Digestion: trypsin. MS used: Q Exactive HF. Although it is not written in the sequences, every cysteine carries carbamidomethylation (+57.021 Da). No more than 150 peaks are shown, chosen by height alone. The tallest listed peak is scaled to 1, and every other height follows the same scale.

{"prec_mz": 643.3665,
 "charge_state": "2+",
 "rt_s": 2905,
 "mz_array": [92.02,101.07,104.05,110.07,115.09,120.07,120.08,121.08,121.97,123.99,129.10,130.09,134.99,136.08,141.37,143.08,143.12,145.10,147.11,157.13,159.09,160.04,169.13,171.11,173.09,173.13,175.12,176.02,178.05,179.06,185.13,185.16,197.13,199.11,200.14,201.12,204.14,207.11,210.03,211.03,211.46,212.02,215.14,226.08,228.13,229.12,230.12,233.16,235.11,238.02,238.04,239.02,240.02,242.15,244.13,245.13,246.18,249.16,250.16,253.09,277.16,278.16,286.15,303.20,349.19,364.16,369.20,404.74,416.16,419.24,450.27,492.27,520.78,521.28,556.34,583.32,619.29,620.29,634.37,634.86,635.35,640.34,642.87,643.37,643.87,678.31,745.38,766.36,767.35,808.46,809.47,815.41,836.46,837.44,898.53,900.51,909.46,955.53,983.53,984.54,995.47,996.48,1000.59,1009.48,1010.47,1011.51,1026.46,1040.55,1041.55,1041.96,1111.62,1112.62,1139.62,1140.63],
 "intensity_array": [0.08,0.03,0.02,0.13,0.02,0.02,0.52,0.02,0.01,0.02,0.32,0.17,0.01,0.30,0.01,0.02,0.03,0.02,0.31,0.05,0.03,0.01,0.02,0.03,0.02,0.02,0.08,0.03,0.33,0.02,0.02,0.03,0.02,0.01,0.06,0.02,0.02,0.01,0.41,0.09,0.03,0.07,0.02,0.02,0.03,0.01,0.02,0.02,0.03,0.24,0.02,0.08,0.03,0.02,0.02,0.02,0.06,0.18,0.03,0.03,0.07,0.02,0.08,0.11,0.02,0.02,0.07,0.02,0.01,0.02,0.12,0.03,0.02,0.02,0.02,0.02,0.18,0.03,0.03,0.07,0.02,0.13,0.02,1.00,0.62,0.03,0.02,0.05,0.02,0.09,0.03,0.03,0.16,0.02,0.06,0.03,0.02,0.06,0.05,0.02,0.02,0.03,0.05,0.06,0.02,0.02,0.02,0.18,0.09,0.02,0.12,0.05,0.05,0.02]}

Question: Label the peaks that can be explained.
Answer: [(147.11, "y1"), (246.18, "y2"), (303.20, "y3"), (450.27, "y4"), (1000.59, "y10"), (286.15, "b2"), (583.32, "b5"), (640.34, "b6"), (369.20, "b7++"), (836.46, "b8"), (983.53, "b9"), (492.27, "b9++"), (1040.55, "b10"), (520.78, "b10++"), (1139.62, "b11"), (129.10, "y1-H2O"), (130.09, "y1-NH3"), (1111.62, "y11-H2O"), (808.46, "a8"), (955.53, "a9"), (634.37, "precursor-H2O++"), (634.86, "precursor-NH3++"), (643.37, "precursor++"), (120.08, "F immonium"), (121.08, "F immonium isotope"), (521.28, "b10++ isotope"), (635.35, "precursor-NH3++ isotope"), (643.87, "precursor++ isotope"), (809.47, "a8 isotope"), (984.54, "b9 isotope"), (1041.55, "b10 isotope"), (1112.62, "y11-H2O isotope"), (1140.63, "b11 isotope")]

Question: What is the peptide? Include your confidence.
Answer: REPSLGPVFGVK
Certainty: 99%
Close rivals: none found

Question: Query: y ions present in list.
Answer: y1, y2, y3, y4 and y10.

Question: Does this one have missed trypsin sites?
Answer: Yes: after R1 (1 in all).

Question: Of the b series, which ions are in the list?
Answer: b2, b5, b6, b7, b8, b9, b10 and b11.